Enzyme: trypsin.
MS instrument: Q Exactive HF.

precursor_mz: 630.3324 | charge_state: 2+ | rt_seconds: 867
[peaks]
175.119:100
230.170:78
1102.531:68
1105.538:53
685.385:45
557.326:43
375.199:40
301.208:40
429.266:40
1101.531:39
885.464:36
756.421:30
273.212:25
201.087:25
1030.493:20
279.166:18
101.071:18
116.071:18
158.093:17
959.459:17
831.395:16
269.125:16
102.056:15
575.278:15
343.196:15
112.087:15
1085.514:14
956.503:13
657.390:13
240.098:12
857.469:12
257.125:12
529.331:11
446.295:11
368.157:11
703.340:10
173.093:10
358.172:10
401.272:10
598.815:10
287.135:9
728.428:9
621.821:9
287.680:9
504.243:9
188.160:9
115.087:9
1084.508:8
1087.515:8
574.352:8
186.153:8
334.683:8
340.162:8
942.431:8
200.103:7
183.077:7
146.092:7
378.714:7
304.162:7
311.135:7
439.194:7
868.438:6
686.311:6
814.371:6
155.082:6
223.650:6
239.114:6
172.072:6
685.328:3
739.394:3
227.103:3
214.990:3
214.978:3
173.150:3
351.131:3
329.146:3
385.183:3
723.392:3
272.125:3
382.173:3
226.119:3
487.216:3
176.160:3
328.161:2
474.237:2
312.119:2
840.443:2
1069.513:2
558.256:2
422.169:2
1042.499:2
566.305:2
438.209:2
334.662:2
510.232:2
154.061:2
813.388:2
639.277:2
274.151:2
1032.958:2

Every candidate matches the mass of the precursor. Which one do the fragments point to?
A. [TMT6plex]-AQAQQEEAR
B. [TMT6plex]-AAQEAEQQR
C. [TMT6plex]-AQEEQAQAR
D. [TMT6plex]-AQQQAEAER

D, peptide [TMT6plex]-AQQQAEAER. In terms of matched b and y ions, the counts are 9 for A, 3 for B, 5 for C and 15 for D.

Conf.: 0.99
Peaks accounted for: imm Q at 101.071, imm E at 102.056, imm R-NH3 at 112.087, y(1)-NH3 at 158.093, internal-AE-CO at 173.093, y(1) at 175.119, internal-AE-H2O at 183.077, internal-QA at 200.103, internal-AE at 201.087, tag ion at 230.170, internal-QQ at 257.125, internal-AEA at 272.125, a(1) at 273.212, y(2)-NH3 at 287.135, b(1) at 301.208, y(2) at 304.162, internal-QAE-H2O at 311.135, internal-QQA at 328.161, internal-QAE at 329.146, y(3)-NH3 at 358.172, y(3) at 375.199, internal-QQQ at 385.183, a(2) at 401.272, b(2) at 429.266, y(4)-NH3 at 487.216, y(4) at 504.243, a(3) at 529.331, b(3) at 557.326, y(5)-NH3 at 558.256, y(5) at 575.278, parent-NH3(2+) at 621.821, a(4) at 657.390, y(6)-H2O at 685.328, b(4) at 685.385, y(6)-NH3 at 686.311, y(6) at 703.340, a(5) at 728.428, b(5)-NH3 at 739.394, b(5) at 756.421, y(7)-H2O at 813.388, y(7)-NH3 at 814.371, y(7) at 831.395, a(6) at 857.469, b(6)-NH3 at 868.438, b(6) at 885.464, y(8)-NH3 at 942.431, b(7) at 956.503, y(8) at 959.459